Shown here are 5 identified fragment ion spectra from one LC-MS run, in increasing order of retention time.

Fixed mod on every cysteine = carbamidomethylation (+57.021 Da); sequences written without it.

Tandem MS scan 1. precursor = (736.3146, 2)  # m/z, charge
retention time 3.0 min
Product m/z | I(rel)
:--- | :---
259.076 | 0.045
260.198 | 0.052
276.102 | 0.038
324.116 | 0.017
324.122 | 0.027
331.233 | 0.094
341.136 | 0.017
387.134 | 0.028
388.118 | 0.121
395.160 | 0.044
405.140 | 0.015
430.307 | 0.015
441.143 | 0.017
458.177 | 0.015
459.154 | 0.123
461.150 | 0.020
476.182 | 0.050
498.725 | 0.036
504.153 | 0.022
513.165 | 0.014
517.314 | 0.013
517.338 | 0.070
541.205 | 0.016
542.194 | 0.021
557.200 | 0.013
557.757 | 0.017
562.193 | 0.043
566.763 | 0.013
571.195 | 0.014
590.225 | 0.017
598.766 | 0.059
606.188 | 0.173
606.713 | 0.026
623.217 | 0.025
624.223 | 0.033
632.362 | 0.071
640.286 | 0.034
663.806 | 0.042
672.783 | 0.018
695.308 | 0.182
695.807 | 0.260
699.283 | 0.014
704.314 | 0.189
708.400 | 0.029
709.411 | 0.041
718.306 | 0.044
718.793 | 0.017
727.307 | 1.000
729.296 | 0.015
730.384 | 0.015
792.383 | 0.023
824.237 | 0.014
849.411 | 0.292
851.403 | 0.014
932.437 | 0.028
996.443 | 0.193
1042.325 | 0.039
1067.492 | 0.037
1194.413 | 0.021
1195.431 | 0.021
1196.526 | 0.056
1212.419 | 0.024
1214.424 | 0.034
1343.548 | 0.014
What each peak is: 260.198 (y2), 331.233 (y3), 430.307 (y4), 517.338 (y5), 632.362 (y6), 792.383 (y7), 849.411 (y8), 996.443 (y9), 498.725 (y9++), 1067.492 (y10), 1196.526 (y11), 598.766 (y11++), 1343.548 (y12), 276.102 (b2), 405.140 (b3), 476.182 (b4), 623.217 (b5), 1042.325 (b9), 1212.419 (b11), 259.076 (b2-NH3), 387.134 (b3-H2O), 388.118 (b3-NH3), 458.177 (b4-H2O), 459.154 (b4-NH3), 606.188 (b5-NH3), 1194.413 (b11-H2O), 704.314 (p-CH4SO++), 727.307 (p-H2O++)
Possible sequences:
1) QM(ox)EAM(ox)GCDSVAIK [very strong]

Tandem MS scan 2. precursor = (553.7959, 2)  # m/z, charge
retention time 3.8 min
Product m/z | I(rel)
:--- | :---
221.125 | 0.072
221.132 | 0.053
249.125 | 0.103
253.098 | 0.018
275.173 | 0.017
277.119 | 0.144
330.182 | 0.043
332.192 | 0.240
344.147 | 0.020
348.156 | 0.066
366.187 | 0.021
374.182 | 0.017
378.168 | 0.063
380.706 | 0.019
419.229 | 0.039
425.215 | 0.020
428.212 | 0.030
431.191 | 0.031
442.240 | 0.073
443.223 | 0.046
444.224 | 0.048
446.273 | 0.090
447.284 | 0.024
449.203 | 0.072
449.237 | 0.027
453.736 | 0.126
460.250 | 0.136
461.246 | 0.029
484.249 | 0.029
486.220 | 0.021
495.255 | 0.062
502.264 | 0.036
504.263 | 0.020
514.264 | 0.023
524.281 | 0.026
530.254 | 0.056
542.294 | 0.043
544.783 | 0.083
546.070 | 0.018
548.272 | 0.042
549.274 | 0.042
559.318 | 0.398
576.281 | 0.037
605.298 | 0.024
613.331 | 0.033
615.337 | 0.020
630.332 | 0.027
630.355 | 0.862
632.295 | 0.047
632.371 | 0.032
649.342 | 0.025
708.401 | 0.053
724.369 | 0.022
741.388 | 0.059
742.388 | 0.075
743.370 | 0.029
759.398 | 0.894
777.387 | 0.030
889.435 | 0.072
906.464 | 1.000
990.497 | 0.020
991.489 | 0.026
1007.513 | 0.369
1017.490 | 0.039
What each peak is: 275.173 (y2), 332.192 (y3), 460.250 (y4), 559.318 (y5), 630.355 (y6), 759.398 (y7), 906.464 (y8), 453.736 (y8++), 1007.513 (y9), 504.263 (y9++), 548.272 (b5), 442.240 (y4-H2O), 443.223 (y4-NH3), 542.294 (y5-NH3), 613.331 (y6-NH3), 741.388 (y7-H2O), 889.435 (y8-NH3), 495.255 (y9-H2O++), 330.182 (b3-H2O), 530.254 (b5-H2O), 249.125 (int. TF), 277.119 (int. FE), 348.156 (int. FEA), 378.168 (int. TFE), 428.212 (int. EAVQ), 449.203 (int. TFEA)
Possible sequences:
1) VTFEAVQGQK [very strong]

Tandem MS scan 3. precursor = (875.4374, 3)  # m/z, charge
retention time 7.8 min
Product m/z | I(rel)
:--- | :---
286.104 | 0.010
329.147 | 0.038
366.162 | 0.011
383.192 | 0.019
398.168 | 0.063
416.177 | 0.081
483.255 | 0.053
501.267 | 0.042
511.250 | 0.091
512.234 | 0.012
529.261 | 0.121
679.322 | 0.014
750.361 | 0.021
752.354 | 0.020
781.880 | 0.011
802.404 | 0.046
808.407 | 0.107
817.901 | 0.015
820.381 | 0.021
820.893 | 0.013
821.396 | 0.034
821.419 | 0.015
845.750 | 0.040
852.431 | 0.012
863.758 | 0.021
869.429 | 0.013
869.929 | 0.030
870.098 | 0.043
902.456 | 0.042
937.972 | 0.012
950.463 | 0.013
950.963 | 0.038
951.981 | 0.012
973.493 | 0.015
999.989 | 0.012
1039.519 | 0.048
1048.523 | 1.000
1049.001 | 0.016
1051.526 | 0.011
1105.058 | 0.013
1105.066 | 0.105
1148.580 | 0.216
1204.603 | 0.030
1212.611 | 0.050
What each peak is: 679.322 (y5), 750.361 (y6), 821.396 (y7), 820.381 (y15++), 950.463 (y17++), 999.989 (y18++), 1048.523 (y19++), 1105.066 (y20++), 1148.580 (y21++), 1212.611 (y22++), 329.147 (b3), 416.177 (b4), 529.261 (b5), 781.880 (b14++), 902.456 (b17++), 937.972 (b18++), 973.493 (b19++), 1039.519 (y19-H2O++), 398.168 (b4-H2O), 511.250 (b5-H2O), 512.234 (b5-NH3), 808.407 (b15-H2O++), 501.267 (a5), 869.429 (p-H2O+++)
Possible sequences:
1) AEQSLPVFIHSHDTAGLAAMCQLK [strong]

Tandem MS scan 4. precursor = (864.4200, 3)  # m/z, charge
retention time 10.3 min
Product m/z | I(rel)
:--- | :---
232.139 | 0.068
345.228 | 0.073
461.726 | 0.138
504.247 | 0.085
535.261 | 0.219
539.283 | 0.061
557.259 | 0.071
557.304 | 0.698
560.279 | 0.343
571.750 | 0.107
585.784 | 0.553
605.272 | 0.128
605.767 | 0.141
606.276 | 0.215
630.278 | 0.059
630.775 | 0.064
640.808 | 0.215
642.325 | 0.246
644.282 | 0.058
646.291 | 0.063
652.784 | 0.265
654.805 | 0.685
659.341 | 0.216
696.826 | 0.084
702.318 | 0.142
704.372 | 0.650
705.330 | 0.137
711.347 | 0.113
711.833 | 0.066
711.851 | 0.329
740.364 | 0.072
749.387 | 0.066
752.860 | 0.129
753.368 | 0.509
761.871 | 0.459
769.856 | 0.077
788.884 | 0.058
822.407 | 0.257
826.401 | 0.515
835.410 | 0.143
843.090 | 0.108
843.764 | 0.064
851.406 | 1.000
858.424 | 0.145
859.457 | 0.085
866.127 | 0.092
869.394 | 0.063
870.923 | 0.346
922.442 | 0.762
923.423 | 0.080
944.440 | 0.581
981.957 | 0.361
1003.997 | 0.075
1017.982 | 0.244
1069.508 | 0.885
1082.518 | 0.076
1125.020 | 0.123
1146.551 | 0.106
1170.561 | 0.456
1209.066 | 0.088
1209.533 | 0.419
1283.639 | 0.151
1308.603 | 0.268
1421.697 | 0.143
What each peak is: 232.139 (y2), 345.228 (y3), 557.304 (y5), 704.372 (y6), 851.406 (y7), 922.442 (y8), 461.726 (y8++), 1069.508 (y9), 535.261 (y9++), 1170.561 (y10), 585.784 (y10++), 1283.639 (y11), 642.325 (y11++), 1082.518 (y19++), 1146.551 (y21++), 749.387 (b8), 1209.533 (b12), 605.272 (b12++), 1308.603 (b13), 654.805 (b13++), 1421.697 (b14), 711.347 (b14++), 761.871 (b15++), 835.410 (b16++), 870.923 (b17++), 944.440 (b18++), 1017.982 (b19++), 1209.066 (b23++), 740.364 (y13-H2O++), 981.957 (y17-NH3++), 752.860 (b15-H2O++), 826.401 (b16-H2O++), 843.090 (p-CH4SO+++), 858.424 (p-H2O+++)
Possible sequences:
1) ADIGALAHSEEDVLTFAM(ox)FPDIGR [very strong]

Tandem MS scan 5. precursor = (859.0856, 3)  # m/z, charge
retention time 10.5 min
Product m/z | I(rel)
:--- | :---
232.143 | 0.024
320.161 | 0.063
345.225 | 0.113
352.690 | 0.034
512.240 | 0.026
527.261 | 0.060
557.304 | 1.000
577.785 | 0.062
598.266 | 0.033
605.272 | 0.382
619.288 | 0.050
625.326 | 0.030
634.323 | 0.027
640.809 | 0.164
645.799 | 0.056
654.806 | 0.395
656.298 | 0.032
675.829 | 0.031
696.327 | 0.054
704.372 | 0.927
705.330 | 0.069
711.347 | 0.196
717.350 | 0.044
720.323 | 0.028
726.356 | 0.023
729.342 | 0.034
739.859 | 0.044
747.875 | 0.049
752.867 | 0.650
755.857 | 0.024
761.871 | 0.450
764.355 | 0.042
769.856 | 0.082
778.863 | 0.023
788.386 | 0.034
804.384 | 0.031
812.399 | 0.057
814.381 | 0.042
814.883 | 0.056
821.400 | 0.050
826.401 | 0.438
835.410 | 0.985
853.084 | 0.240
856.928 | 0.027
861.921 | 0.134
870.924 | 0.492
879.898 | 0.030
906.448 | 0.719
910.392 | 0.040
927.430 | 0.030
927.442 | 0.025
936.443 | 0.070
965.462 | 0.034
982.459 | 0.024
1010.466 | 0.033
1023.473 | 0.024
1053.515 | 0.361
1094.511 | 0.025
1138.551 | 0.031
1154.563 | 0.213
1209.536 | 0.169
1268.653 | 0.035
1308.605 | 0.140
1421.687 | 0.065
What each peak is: 232.143 (y2), 345.225 (y3), 557.304 (y5), 704.372 (y6), 352.690 (y6++), 835.410 (y7), 906.448 (y8), 1053.515 (y9), 527.261 (y9++), 1154.563 (y10), 577.785 (y10++), 634.323 (y11++), 982.459 (y17++), 1138.551 (y21++), 965.462 (b10), 1094.511 (b11), 1209.536 (b12), 605.272 (b12++), 1308.605 (b13), 654.806 (b13++), 1421.687 (b14), 711.347 (b14++), 761.871 (b15++), 870.924 (b17++), 936.443 (b18++), 625.326 (y11-H2O++), 645.799 (b13-H2O++), 752.867 (b15-H2O++), 826.401 (b16-H2O++), 861.921 (b17-H2O++), 927.442 (b18-H2O++), 853.084 (p-H2O+++), 320.161 (int. TFA)
Possible sequences:
1) ADIGALAHSEEDVLTFAMFPDIGR [very strong]

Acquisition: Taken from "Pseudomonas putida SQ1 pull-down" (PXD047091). Sample from Pseudomonas putida. Activity-based protein profiling of sulfoquinovosidase-related enzymes in Pseudomonas putida SQ1 grown on sulfoquinovose. Cell lysates were labelled with activity-based probe 3 or treated with DMSO, then biotinylated proteins were enriched on streptavidin beads and identified by LC-MS/MS, in biological triplicate. Sample details: strain: SQ1; material: cell lysate; medium: sulfoquinovose; extract: streptavidin pull-down, on-bead digest. Digested with trypsin. Acquired on Bruker Daltonics timsTOF series.